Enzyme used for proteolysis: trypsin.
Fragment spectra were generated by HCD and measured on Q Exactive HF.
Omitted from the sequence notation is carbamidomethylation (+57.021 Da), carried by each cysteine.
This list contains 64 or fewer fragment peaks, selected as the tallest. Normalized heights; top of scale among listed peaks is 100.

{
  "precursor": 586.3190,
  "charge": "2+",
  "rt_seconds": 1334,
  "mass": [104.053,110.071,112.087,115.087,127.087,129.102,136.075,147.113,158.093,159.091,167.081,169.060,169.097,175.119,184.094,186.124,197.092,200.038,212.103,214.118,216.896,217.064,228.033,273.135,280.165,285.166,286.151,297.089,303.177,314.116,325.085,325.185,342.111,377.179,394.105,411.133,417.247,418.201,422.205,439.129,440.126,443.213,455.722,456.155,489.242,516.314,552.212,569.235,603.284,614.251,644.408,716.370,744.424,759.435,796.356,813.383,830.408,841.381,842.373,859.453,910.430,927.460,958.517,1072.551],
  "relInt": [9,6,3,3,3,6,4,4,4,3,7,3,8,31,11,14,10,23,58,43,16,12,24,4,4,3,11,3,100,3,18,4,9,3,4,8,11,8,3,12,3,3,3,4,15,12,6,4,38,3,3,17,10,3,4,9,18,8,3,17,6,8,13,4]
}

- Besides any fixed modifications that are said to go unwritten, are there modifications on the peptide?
  Yes; succinylation on K5.

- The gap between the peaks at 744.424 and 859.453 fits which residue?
  Spacing 115.029 -> aspartate (D), residue mass 115.027.

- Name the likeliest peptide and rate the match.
  1) VNVDK[Succinyl]VLER (confidence 99%)

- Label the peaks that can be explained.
  y1 (175.12), y3 (417.25), y4 (516.31), y5 (744.42), y6 (859.45), y7 (958.52), b2 (214.12), y1-NH3 (158.09), y2-H2O (286.15), b2-NH3 (197.09), a2 (186.12), int. VDK[Succinyl] (443.21), imm(R-NH3) (112.09)

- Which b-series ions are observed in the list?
  b2.

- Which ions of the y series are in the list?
  y1, y3, y4, y5, y6 and y7.